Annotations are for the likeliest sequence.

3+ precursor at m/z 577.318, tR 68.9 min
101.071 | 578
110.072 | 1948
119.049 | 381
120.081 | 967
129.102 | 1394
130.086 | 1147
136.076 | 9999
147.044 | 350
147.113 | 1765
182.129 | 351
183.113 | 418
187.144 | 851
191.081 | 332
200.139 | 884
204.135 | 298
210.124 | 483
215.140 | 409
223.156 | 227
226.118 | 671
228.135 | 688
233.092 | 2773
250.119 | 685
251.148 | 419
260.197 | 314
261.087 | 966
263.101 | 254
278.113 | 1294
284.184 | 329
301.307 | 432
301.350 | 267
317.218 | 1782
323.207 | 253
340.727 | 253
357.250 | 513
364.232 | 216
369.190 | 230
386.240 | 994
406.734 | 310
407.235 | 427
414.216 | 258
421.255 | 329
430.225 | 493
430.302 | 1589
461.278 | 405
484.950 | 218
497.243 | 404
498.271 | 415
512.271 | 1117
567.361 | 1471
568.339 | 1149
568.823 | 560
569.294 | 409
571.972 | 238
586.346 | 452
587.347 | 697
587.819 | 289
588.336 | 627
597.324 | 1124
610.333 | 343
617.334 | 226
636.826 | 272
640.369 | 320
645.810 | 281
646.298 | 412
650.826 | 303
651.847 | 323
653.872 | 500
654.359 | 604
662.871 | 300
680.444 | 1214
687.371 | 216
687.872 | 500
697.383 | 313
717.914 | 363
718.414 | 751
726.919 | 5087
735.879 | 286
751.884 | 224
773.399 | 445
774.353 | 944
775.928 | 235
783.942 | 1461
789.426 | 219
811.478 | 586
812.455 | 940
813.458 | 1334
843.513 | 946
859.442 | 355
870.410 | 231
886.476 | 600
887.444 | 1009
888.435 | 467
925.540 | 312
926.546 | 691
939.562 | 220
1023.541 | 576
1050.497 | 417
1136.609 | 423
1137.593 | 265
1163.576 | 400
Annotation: {"147.113": "y1", "260.197": "y2", "317.218": "y3", "430.302": "y4", "567.361": "y5", "284.184": "y5^2", "680.444": "y6", "340.727": "y6^2", "843.513": "y7", "726.919": "y12^2", "484.950": "y12^3", "783.942": "y13^2", "278.113": "b2", "646.298": "b5", "774.353": "b6", "887.444": "b7", "1050.497": "b8", "1163.576": "b9", "650.826": "b10^2", "735.879": "b12^2", "129.102": "y1-18", "130.086": "y1-17", "939.562": "y8-17", "717.914": "y12-18^2", "261.087": "b2-17", "870.410": "b7-17", "250.119": "a2", "859.442": "a7", "223.156": "int LH-28", "251.148": "int LH", "364.232": "int LHI", "369.190": "int PRD", "414.216": "int YLH", "421.255": "int LHIG", "497.243": "int PRDQ", "610.333": "int PRDQL", "773.399": "int PRDQLY", "101.071": "immonium Q", "110.072": "immonium H", "136.076": "immonium Y"}
Peptide call: YNPRDQLYLHIGLK (99%)
Modified residues: none
Matched intensity: 56%
Bonds covered: 11 of 13
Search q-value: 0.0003
Stretches of unproven order: P3-D5

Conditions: Origin (species): Mus musculus. Conditions of this sample: strain: C57BL/10J; extract: SDS lysate, MED FASP LysC and trypsin digest. Enzyme used for proteolysis: trypsin. Fragmentation by HCD; spectra measured on Q Exactive HF.